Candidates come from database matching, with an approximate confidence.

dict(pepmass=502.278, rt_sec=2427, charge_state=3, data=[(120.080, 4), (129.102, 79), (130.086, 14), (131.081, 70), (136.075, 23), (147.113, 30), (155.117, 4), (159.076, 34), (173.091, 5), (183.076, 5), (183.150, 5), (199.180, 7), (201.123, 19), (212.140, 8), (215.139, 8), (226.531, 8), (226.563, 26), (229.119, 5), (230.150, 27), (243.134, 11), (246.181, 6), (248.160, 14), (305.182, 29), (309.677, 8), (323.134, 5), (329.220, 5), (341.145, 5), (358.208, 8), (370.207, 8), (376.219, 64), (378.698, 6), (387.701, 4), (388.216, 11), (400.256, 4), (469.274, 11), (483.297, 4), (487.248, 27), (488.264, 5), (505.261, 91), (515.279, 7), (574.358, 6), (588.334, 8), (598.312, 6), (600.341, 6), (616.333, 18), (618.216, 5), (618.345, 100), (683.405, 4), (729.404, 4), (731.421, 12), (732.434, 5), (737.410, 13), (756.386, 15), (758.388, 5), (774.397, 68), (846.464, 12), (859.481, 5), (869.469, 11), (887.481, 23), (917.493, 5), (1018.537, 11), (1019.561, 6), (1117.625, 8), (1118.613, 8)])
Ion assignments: y1-H2O at 129.102; y1-NH3 at 130.086; a2 at 131.081; y1 at 147.113; b2 at 159.076; int AT at 173.091; int VT at 201.123; int IE-CO at 215.139; int DI at 229.119; y2-H2O at 230.150; int IE at 243.134; y2 at 248.160; y3 at 305.182; y6++ at 309.677; int TKV at 329.220; y4-H2O at 358.208; b4-H2O at 370.207; y4 at 376.219; b8-H2O++ at 378.698; b8++ at 387.701; b4 at 388.216; int ATKV at 400.256; b5-H2O at 469.274; y5-H2O at 487.248; y5 at 505.261; b6 at 588.334; y6 at 618.345; y7 at 731.421; b8-H2O at 756.386; b8 at 774.397; a9 at 859.481; b9-H2O at 869.469; b9 at 887.481; y9 at 917.493; y10 at 1018.537
Peptide: SATKVTADIIEAGTK
Confidence in the match: 99%
Other contenders: none
Modifications: none
Molecular formula: C64H113N17O24
Calculated monoisotopic mass: 1503.8144 Da
Explained intensity: 79%
Cleavages seen: 11 of 14
Protein match: Phosphoglycerate dehydrogenase-like oxidoreductase (Ferpe_0341, H9UAD9)
Organism: Fervidobacterium pennivorans
Observed mass: 1503.812 Da
Stretches of unproven order: S1-A2, T3-K4, A7-D8

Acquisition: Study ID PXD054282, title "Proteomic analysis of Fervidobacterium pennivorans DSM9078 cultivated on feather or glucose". The biological material was derived from Fervidobacterium pennivorans DSM 9078. Experimental condition: strain: DSM 9078; genome: CP003260. The enzyme used for digestion was trypsin. Acquisition was done on Orbitrap Exploris 480.